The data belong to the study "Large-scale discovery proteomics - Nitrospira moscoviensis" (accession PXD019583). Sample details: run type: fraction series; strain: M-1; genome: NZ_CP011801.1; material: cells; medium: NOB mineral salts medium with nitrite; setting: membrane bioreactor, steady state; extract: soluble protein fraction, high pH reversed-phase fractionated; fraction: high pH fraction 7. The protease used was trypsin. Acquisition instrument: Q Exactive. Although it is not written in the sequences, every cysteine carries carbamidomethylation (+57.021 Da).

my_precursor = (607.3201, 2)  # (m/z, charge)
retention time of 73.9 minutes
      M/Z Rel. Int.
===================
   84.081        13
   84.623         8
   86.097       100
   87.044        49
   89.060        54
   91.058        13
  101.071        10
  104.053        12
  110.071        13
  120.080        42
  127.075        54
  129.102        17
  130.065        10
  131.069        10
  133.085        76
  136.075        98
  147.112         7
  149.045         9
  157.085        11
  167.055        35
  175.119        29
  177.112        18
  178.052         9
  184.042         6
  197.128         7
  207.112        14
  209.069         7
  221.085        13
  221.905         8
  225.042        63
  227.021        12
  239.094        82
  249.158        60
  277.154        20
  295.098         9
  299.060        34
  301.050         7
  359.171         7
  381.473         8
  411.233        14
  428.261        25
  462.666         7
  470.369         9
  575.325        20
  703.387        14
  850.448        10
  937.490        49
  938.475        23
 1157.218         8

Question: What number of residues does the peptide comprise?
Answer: A total of 10 residues.

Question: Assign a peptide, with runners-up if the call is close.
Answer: LYSFQFPGVR (confidence 0.99)

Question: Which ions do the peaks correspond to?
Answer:
- 175.119: y1
- 428.261: y4
- 575.325: y5
- 703.387: y6
- 850.448: y7
- 937.490: y8
- 277.154: b2
- 411.233: y4-NH3
- 249.158: a2
- 86.097: immonium L/I
- 101.071: immonium Q
- 120.080: immonium F
- 136.075: immonium Y

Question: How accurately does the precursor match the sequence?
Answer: Expected m/z 607.3218; deviation -2.9 ppm.

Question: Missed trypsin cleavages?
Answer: Missed sites: 0.